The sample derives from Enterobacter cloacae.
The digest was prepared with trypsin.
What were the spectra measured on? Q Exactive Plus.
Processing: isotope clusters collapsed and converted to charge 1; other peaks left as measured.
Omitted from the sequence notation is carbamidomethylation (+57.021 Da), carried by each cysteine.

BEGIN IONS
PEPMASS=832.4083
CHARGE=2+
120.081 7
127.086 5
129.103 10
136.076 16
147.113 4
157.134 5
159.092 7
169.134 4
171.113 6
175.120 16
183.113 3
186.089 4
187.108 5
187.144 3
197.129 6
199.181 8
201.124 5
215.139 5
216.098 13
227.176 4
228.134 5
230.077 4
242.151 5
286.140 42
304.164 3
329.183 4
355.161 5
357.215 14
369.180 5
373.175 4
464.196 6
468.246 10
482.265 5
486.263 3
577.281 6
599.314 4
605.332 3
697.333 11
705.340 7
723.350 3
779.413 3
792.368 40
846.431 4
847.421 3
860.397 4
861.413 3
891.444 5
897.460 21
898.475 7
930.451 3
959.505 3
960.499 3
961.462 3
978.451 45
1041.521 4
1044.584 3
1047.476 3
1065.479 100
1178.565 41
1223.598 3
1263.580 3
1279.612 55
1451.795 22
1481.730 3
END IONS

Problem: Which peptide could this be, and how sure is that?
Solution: LGDVTLSWSQLCER - almost certain

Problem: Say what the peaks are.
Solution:
175.12,y1
304.16,y2
464.20,y3
577.28,y4
705.34,y5
792.37,y6
978.45,y7
1065.48,y8
1178.57,y9
1279.61,y10
171.11,b2
286.14,b3
486.26,b5
1047.48,y8-H2O
468.25,b5-H2O
183.11,internal-VT-H2O
187.14,internal-TL-CO
197.13,internal-TL-H2O
201.12,internal-VT
215.14,internal-TL
216.10,internal-SQ
242.15,internal-QL
329.18,internal-SQL
373.18,internal-GDVT
159.09,immonium W

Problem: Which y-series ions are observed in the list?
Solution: y1, y2, y3, y4, y5, y6, y7, y8, y9 and y10.